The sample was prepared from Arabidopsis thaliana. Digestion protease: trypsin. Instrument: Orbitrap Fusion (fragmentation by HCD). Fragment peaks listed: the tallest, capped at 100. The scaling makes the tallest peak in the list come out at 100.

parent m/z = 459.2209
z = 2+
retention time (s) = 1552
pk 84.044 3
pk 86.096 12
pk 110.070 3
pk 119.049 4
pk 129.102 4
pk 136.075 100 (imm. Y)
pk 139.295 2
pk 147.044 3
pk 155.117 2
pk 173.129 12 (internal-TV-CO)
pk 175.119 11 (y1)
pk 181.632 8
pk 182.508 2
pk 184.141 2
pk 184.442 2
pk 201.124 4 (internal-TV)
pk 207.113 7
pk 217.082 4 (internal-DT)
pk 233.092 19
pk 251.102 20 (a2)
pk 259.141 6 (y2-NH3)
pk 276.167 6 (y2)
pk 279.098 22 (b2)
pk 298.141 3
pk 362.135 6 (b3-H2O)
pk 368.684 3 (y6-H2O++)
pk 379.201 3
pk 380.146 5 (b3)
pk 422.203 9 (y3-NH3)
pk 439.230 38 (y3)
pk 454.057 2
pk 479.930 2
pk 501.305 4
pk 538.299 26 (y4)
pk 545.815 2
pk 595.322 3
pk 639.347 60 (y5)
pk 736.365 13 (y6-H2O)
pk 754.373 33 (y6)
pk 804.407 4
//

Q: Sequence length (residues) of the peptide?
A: The peptide has 7 residues.

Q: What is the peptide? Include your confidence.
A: YDTVYTR
Confidence: firm, 99%

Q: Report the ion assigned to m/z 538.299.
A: The peak at m/z 538.299 is y4: the last 4 residues (VYTR), charge 1+.

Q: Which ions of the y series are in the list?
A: y1, y2, y3, y4, y5 and y6.

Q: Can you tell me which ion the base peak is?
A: The ion at m/z 136.075 is imm. Y, corresponding to the immonium ion of tyrosine.